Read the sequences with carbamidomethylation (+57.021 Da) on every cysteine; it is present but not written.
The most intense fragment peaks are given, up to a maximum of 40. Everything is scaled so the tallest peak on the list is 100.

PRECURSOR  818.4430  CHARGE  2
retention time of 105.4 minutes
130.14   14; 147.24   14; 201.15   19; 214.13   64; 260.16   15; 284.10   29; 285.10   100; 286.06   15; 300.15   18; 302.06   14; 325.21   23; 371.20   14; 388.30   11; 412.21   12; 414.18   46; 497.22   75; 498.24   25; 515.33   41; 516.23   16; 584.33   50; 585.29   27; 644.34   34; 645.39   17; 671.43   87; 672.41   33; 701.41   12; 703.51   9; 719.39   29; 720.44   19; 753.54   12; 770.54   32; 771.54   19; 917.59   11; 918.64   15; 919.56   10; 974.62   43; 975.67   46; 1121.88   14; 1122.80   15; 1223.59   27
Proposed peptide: [+43.0058]-AVAETFGFVSPVQIK
Confidence: 0.90
Modified residues: carbamylation on the N-terminus | Chemical formula: C76H118N18O22 | Theoretical neutral mass: 1634.8668 Da | Error: +2.8 ppm | Intensity explained: 72% | Backbone bonds with an ion: 12 of 14 | Observed mass: 1634.871 Da | Order taken from the database: A1-V2, P11-V12
Peak annotations: y(1) +K = 147.24; y(2) +I = 260.16; y(3) +Q = 388.30; y(5) +PV = 584.33; y(6) +S = 671.43; y(7) +V = 770.54; y(8) +F = 917.59; y(9) +G = 974.62; b(2) +[+43.0058]-AV = 214.13; b(3) +A = 285.10; b(4) +E = 414.18; b(5) +T = 515.33; b(7) +FG = 719.39; y(1)-NH3 = 130.14; y(3)-NH3 = 371.20; y(7)-NH3 = 753.54; b(5)-H2O = 497.22; b(6)-H2O = 644.34; b(7)-H2O = 701.41; b(5)-H2O 13C = 498.24; b(5) 13C = 516.23; b(6)-H2O 13C = 645.39; y(6) 13C = 672.41; y(7) 13C = 771.54

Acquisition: In terms of species, the sample is from Methylorubrum extorquens PA1. Recorded for this sample: strain: PA1; material: bacterial cells. Proteins were proteolysed with trypsin. Instrument = Orbitrap Fusion; fragmentation = HCD. The fragment scans are low resolution (about ±0.5 m/z).